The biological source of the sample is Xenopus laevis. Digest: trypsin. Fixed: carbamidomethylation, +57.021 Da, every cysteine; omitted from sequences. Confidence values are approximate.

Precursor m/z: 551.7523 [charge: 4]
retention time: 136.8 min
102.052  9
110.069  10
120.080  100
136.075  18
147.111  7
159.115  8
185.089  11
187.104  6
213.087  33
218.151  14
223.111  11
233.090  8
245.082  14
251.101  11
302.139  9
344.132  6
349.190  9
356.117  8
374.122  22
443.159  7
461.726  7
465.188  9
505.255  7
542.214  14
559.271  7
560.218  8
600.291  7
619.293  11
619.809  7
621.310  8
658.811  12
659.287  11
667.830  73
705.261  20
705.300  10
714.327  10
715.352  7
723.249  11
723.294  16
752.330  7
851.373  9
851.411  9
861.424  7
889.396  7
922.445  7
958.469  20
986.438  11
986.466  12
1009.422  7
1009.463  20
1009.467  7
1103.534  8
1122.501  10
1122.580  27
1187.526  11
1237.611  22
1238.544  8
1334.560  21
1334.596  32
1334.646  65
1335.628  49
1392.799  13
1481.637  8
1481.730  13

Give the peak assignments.
  110.069 imm H
  120.080 imm F
  136.075 imm Y
  147.111 y1
  213.087 PD internal
  218.151 y2
  223.111 a2
  233.090 b2-H2O
  245.082 DE internal
  251.101 b2
  302.139 SVD internal
  349.190 y3
  356.117 DEE-H2O internal
  374.122 DEE internal
  461.726 y8 2+
  465.188 b4
  505.255 y9 2+
  600.291 y5
  619.293 y11 2+
  621.310 PDLSAH internal
  658.811 y12-H2O 2+
  659.287 y12-NH3 2+
  667.830 y12 2+
  705.261 b6-H2O
  714.327 y6
  723.294 b6
  851.373 b15-NH3 2+
  851.411 y7
  861.424 y15-H2O 2+
  922.445 y8
  1009.463 y9
  1122.580 y10
  1237.611 y11
  1334.646 y12
  1335.628 b12-H2O
  1481.730 y13

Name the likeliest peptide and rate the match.
YSVDEEFPDLSAHNNHMAK
How sure: almost certain
Next best: none

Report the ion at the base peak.
m/z 120.080 is identified as imm F, representing the immonium ion of phenylalanine.

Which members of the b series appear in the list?
b2, b4 and b6.

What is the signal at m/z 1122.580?
At m/z 1122.580: y10, corresponding to the last 10 residues (LSAHNNHMAK), charge 1+.